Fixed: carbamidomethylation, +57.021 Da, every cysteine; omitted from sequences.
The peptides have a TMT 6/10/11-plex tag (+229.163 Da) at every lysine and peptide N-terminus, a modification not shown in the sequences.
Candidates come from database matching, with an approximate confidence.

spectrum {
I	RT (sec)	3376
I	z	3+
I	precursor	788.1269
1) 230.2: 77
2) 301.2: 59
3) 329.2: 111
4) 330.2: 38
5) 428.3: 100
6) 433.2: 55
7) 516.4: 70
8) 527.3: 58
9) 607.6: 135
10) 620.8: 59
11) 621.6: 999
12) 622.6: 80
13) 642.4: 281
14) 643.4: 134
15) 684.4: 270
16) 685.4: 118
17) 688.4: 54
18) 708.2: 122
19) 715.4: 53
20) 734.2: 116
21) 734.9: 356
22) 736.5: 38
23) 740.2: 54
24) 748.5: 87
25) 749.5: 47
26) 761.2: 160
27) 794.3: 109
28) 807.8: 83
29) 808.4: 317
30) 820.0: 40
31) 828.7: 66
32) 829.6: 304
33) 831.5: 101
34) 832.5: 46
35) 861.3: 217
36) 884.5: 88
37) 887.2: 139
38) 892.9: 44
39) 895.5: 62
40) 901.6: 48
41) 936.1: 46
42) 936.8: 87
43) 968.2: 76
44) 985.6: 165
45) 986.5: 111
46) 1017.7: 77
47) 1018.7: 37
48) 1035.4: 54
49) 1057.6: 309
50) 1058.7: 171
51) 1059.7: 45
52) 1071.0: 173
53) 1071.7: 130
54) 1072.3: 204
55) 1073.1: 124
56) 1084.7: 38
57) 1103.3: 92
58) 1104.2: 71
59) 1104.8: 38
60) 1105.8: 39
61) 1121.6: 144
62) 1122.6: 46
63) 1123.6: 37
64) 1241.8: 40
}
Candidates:
  VVVDELKPEFPAM[+15.9949]GK, probability 0.99
Elemental formula: C100[13C]12H183N20[15N]3O29S
Calculated monoisotopic mass: 2361.3586 Da
Mass error: +0.1 ppm
Bonds covered: 9 of 14
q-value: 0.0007
Organism: Pelagomonas calceolata
Measured neutral mass: 2361.359 Da
Order not shown by the fragments: E5-L6, P8-E9, P11-M13, G14-K15
Annotation: 621.6 is b7++, 734.9 is b9++, 808.4 is b10++, 642.4 is b4+, 861.3 is y11++, 1121.6 is y8+, 643.4 is b4+ 13C, 329.2 is b1+, 428.3 is b2+, 884.5 is b6+, 748.5 is y5+, 1017.7 is y14++, 968.2 is y13++, 895.5 is y6+, 301.2 is a1+, 527.3 is b3+, 433.2 is y2+, 740.2 is y9++, 749.5 is y5+ 13C, 1122.6 is y8+ 13C, 1241.8 is b7+

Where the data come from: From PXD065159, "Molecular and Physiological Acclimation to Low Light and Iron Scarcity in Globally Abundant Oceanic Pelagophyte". The sample analysed here came from Pelagomonas calceolata. Conditions of this sample: strain: CCMP1756; material: cells; medium: Aquil synthetic seawater; mixed conditions: iron replete, deplete and resupply at high and low light, day and night, plus pooled reference; fraction: 3. Proteins were subjected to digestion with trypsin. Instrument: LTQ Orbitrap Velos; fragmentation: CID. Fragment m/z values are accurate only to about 0.5.